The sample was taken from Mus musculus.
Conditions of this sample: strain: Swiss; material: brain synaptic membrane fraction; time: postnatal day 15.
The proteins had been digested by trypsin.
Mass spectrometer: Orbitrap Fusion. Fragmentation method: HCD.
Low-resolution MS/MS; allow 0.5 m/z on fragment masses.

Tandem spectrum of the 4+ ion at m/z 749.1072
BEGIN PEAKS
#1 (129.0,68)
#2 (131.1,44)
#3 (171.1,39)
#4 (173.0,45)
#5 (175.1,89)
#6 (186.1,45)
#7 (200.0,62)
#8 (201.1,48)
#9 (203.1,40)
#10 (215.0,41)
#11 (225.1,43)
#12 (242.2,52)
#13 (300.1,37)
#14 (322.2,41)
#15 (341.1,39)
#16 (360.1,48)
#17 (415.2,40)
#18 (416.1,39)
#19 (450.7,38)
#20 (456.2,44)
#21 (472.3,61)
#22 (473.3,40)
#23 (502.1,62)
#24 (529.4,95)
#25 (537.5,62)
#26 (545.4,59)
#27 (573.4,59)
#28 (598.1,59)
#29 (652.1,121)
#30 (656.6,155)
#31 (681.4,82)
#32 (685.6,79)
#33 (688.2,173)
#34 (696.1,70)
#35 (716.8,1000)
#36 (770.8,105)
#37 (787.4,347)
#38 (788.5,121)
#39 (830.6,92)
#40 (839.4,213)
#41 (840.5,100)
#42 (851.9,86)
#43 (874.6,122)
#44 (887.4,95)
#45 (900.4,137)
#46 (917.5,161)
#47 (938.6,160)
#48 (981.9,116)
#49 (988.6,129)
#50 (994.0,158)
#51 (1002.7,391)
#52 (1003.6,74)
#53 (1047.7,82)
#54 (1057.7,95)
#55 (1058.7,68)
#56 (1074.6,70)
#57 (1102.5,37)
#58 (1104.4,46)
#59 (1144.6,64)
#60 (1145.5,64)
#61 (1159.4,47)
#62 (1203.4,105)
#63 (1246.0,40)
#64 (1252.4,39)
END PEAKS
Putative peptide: RTDEDAVLMDGLTESDTASVNENGLGKR
Conf.: firm, 98%
Other possibilities: -
Formula: C120H201N37O50S | Calculated monoisotopic mass: 2992.4044 Da | Precursor mass error: -1.6 ppm | Explained intensity: 30% | Bonds covered: 11 of 27 | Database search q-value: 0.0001 | Source protein: Isoform A of RNA-binding protein FXR1 (Fxr1, Q61584-2) | Organism: Mus musculus
Assignments: a1 at 129.0 | y1 at 175.1 | y3 at 360.1 | b8^2 at 450.7 | b4 at 502.1 | b6 at 688.2 | b7 at 787.4 | b7 13C at 788.5 | y16-H2O^2 at 830.6 | y16^2 at 839.4 | y25^3 or b16^2 at 874.6 | y8 at 887.4 | b8 at 900.4 | y19^2 at 981.9 | y20^2 at 1047.7 | y11 at 1144.6 | b11 at 1203.4